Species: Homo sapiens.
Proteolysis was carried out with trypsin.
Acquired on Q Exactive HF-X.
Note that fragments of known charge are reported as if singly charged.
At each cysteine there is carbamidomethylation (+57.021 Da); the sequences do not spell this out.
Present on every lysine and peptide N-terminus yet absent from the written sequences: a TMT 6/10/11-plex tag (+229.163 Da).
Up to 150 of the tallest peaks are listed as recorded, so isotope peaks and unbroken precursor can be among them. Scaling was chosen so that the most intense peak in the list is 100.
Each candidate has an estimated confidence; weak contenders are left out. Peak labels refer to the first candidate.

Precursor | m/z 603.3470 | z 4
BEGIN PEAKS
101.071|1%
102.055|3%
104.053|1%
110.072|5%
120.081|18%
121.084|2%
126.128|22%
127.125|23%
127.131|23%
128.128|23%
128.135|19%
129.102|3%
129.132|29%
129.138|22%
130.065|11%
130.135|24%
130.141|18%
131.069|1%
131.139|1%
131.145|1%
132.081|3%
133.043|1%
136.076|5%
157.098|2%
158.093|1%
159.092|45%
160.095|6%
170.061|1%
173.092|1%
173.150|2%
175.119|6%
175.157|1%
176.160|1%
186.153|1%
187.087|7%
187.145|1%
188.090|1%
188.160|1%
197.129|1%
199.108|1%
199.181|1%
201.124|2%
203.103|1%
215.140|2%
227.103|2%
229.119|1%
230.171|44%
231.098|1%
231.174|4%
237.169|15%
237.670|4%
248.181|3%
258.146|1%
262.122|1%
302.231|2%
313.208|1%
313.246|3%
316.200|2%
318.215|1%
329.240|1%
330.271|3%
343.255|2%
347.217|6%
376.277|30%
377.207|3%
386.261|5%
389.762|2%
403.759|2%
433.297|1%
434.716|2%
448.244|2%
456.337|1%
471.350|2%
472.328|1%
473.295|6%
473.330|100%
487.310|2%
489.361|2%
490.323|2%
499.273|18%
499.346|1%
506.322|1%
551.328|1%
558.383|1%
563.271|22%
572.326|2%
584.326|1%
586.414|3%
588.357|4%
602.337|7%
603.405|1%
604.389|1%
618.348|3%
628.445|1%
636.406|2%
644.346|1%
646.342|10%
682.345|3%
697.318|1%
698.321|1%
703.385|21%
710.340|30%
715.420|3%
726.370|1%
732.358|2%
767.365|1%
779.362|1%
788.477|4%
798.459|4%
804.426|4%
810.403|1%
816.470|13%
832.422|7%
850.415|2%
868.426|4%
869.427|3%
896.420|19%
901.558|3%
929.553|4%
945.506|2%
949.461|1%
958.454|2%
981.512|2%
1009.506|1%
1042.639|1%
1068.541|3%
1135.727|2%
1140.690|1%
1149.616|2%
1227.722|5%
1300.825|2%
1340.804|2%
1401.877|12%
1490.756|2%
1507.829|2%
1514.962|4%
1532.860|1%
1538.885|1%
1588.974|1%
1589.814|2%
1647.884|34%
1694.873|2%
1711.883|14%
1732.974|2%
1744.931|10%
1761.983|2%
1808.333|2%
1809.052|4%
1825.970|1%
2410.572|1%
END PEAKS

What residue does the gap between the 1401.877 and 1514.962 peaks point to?
Between the peaks lies a gap of 113.085, matching leucine or isoleucine (L/I), for which the residue mass is 113.084.

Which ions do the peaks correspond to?
376.277 is y1 +K | 473.330 is y2 +P | 237.169 is y2++ | 586.414 is y3 +I | 1300.825 is y7 | 1401.877 is y8 +T | 1514.962 is y9 +L | 377.207 is b1 +M(+15.99) | 448.244 is b2 +A | 563.271 is b3 +D | 710.340 is b4 +F | 896.420 is b5 +W | 1009.506 is b6 +L | 1711.883 is b10 | 499.273 is b3-CH4SO | 646.342 is b4-CH4SO | 832.422 is b5-CH4SO | 945.506 is b6-CH4SO | 1532.860 is b9-CH4SO | 1647.884 is b10-CH4SO | 682.345 is a4 | 868.426 is a5 | 981.512 is a6 | 187.145 is internal LT-CO | 197.129 is internal LT-H2O | 201.124 is internal DL-CO | 203.103 is internal TE-CO | 215.140 is internal LT | 229.119 is internal DL | 231.098 is internal TE | 473.295 is internal KD | 487.310 is internal EK | 584.326 is internal EKD-H2O | 588.357 is internal TEK | 602.337 is internal EKD | 703.385 is internal TEKD | 715.420 is internal EKDL | 102.055 is imm E | 104.053 is imm M | 120.081 is imm F | 159.092 is imm W | 230.171 is whole tag | 126.128 is tag reporter | 127.125 is tag reporter | 127.131 is tag reporter | 128.128 is tag reporter | 128.135 is tag reporter | 129.132 is tag reporter | 129.138 is tag reporter | 130.135 is tag reporter | 130.141 is tag reporter | 131.139 is tag reporter | 131.145 is tag reporter | 121.084 is imm F M+1 | 160.095 is imm W M+1 | 231.174 is whole tag M+1 | 237.670 is y2++ M+1 | 869.427 is a5 M+1

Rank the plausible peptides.
M(+15.99)ADFWLTEKDLIPK - almost certain

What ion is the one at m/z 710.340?
The identity of the m/z 710.340 peak is b4: the first 4 residues (MADF), charge 1+.

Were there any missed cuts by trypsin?
1, after K9.

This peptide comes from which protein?
Large ribosomal subunit protein bL17m (MRPL17, Q9NRX2), residues 75 to 88.

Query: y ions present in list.
y1, y2, y3, y7, y8 and y9.